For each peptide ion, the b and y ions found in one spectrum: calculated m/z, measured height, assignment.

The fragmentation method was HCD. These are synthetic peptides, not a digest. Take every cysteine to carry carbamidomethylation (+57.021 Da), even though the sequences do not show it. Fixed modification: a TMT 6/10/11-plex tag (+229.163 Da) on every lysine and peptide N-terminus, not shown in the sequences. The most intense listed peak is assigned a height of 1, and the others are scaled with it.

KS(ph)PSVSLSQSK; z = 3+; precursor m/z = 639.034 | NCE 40
(294.218, 0.450) [b1 2+]
(376.276, 0.740) [y1]
(377.717, 0.470) [b2 2+]
(463.308, 0.930) [y2]
(581.337, 0.130) [y9 2+]
(587.428, 0.150) [b1]
(591.366, 0.370) [y3]
(678.398, 1.000) [y4]
(791.482, 0.260) [y5]
(878.514, 0.470) [y6]
(977.583, 0.120) [y7]
(1064.615, 0.040) [y8]
(1161.668, 0.310) [y9]

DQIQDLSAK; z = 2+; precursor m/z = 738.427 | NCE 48
(345.197, 1.000) [b1]
(376.276, 0.170) [y1]
(447.313, 0.090) [y2]
(473.256, 0.530) [b2]
(534.345, 0.090) [y3]
(586.340, 0.090) [b3]
(647.429, 0.060) [y4]
(714.398, 0.050) [b4]
(762.456, 0.020) [y5]
(829.425, 0.170) [b5]
(890.514, 0.010) [y6]
(942.509, 0.010) [b6]

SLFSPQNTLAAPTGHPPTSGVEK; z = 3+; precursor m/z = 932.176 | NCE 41
(317.202, 0.230) [b1]
(376.276, 0.560) [y1]
(430.286, 0.380) [b2]
(473.774, 0.160) [y7 2+]
(505.318, 0.400) [y2]
(522.300, 0.540) [y8 2+]
(577.355, 0.480) [b3]
(661.408, 0.270) [y4]
(664.387, 0.930) [b4]
(748.440, 0.290) [y5]
(849.488, 0.180) [y6]
(889.498, 0.360) [b6]
(946.541, 0.520) [y7]
(1003.541, 0.170) [b7]
(1043.593, 1.000) [y8]
(1104.589, 0.170) [b8]
(1217.673, 0.200) [b9]
(1288.710, 0.250) [b10]
(1359.747, 0.230) [b11]

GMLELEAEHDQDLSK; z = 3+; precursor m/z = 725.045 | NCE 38
(287.192, 0.090) [b1]
(376.276, 0.420) [y1]
(418.232, 0.240) [b2]
(463.308, 0.800) [y2]
(531.316, 0.270) [b3]
(536.285, 0.370) [y7 2+]
(576.392, 0.720) [y3]
(600.807, 0.020) [y8 2+]
(620.316, 0.190) [b9 2+]
(636.325, 0.030) [y9 2+]
(660.359, 1.000) [b4]
(677.829, 0.380) [b10 2+]
(691.419, 0.450) [y4]
(741.858, 0.090) [b11 2+]
(773.443, 0.490) [b5]
(799.372, 0.290) [b12 2+]
(819.477, 0.430) [y5]
(855.914, 0.030) [b13 2+]
(902.485, 0.730) [b6]
(934.504, 0.550) [y6]
(973.523, 0.470) [b7]
(1071.563, 0.110) [y7]
(1102.565, 0.490) [b8]
(1200.606, 0.030) [y8]
(1271.643, 0.020) [y9]

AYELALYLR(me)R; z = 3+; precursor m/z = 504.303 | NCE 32
(173.121, 0.020) [y2 2+]
(175.119, 0.910) [y1]
(229.664, 0.040) [y3 2+]
(301.207, 0.140) [b1]
(311.195, 0.150) [y4 2+]
(345.236, 0.060) [y2]
(367.737, 0.130) [y5 2+]
(403.256, 0.090) [y6 2+]
(458.320, 0.130) [y3]
(459.798, 0.450) [y7 2+]
(464.271, 0.300) [b2]
(524.319, 0.040) [y8 2+]
(593.313, 1.000) [b3]
(605.851, 0.110) [y9 2+]
(621.383, 0.190) [y4]
(668.895, 0.250) [b9 2+]
(706.397, 0.490) [b4]
(734.467, 0.060) [y5]
(777.434, 0.520) [b5]
(805.504, 0.030) [y6]
(890.518, 0.170) [b6]
(1053.582, 0.040) [b7]

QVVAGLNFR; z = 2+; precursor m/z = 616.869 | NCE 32
(175.119, 1.000) [y1]
(322.187, 0.080) [y2]
(358.229, 0.750) [b1]
(457.297, 0.520) [b2]
(556.366, 0.450) [b3]
(606.336, 0.160) [y5]
(627.403, 0.290) [b4]
(677.373, 0.310) [y6]
(684.424, 0.430) [b5]
(776.441, 0.530) [y7]
(797.508, 0.350) [b6]
(875.510, 0.770) [y8]
(911.551, 0.430) [b7]